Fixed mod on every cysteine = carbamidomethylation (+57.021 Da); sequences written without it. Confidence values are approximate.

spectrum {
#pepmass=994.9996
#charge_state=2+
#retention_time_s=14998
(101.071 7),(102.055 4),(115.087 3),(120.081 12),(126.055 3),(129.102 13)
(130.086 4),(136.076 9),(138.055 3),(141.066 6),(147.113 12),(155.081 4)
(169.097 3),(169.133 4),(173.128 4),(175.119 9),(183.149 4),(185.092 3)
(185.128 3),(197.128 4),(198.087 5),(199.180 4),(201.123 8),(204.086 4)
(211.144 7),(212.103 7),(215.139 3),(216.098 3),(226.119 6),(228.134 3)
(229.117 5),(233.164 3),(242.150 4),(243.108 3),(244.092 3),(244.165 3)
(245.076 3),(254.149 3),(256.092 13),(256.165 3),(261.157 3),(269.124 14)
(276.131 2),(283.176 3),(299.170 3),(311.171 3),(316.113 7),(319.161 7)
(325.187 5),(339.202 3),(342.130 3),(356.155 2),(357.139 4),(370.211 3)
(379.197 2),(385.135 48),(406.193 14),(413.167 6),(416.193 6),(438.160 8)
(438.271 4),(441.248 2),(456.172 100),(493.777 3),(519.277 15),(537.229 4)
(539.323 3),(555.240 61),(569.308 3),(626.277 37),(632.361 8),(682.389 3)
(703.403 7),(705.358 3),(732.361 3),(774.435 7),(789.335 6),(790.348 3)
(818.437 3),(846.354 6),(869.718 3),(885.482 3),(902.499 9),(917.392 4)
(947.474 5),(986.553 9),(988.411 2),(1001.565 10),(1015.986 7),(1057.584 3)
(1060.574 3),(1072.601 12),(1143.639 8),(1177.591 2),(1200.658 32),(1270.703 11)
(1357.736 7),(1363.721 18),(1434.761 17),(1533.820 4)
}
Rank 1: [Carbamyl]-PDEAVAYGAAVQAAILSGDK, 99%
Mods: carbamylation on the N-terminus
Formula: C86H137N23O31
Precursor error: -0.2 ppm
Backbone bonds with an ion: 18 of 19
Species: Homo sapiens
Stretches of unproven order: G18-D19
Assignments:
147.11,y1
319.16,y3
406.19,y4
519.28,y5
632.36,y6
703.40,y7
774.44,y8
902.50,y9
1001.57,y10
1072.60,y11
1143.64,y12
1200.66,y13
1363.72,y14
1434.76,y15
1533.82,y16
141.07,b1
256.09,b2
385.14,b3
456.17,b4
555.24,b5
626.28,b6
789.34,b7
846.35,b8
917.39,b9
129.10,y1-H2O
130.09,y1-NH3
438.16,b4-H2O
537.23,b5-H2O
357.14,a3
173.13,internal LS-CO
185.13,internal AI
201.12,internal LS
228.13,internal VQ
242.15,internal AVA
245.08,internal DE
256.17,internal AAI
299.17,internal AVQ
316.11,internal DEA
370.21,internal AAVQ
101.07,imm. Q
102.06,imm. E
136.08,imm. Y

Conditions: Species of origin: Homo sapiens. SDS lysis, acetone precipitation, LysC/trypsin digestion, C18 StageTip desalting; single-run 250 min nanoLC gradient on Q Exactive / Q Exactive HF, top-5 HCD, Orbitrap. The sample: material: cell line; strain: TYKNUCP. Fragmentation method: HCD.